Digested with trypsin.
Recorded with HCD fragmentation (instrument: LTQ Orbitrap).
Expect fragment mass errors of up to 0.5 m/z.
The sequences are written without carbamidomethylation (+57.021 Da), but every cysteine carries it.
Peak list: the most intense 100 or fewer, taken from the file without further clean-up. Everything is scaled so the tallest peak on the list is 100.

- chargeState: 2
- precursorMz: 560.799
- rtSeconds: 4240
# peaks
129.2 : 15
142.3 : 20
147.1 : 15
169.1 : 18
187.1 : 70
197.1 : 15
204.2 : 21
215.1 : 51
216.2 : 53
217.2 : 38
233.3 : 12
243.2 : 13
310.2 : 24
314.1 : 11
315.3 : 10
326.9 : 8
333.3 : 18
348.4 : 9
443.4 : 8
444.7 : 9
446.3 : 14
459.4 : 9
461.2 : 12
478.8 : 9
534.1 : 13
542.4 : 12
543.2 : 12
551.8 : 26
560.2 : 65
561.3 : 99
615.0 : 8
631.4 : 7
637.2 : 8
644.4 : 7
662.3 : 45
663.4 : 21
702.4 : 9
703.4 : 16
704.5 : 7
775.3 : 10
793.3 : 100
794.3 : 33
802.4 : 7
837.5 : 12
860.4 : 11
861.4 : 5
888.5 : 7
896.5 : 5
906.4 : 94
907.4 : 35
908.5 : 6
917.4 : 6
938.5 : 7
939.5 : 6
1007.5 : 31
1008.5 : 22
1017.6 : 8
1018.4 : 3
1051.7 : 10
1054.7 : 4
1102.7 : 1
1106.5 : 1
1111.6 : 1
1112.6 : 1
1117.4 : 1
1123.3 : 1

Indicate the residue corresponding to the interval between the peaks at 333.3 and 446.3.
Gap of 113.0 observed, consistent with residue mass 113.1 for leucine or isoleucine (L/I).

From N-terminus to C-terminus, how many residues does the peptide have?
10 residues long.

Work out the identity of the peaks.
147.1 is y1 +K, 204.2 is y2 +G, 333.3 is y3 +E, 446.3 is y4 +I, 662.3 is y6 +TD, 793.3 is y7 +M, 906.4 is y8 +I, 1007.5 is y9 +T, 215.1 is b2 +LT, 459.4 is b4 +IM, 917.4 is b8, 129.2 is y1-H2O, 644.4 is y6-H2O, 775.3 is y7-H2O, 888.5 is y8-H2O, 197.1 is b2-H2O, 310.2 is b3-H2O, 542.4 is b5-H2O, 187.1 is a2, 551.8 is p-H2O++, 663.4 is y6 isotope, 794.3 is y7 isotope, 907.4 is y8 isotope, 1008.5 is y9 isotope

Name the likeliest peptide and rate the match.
LTIMTDIEGK 0.99

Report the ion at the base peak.
Assignment for m/z 793.3: y7, i.e. the last 7 residues (MTDIEGK), charge 1+.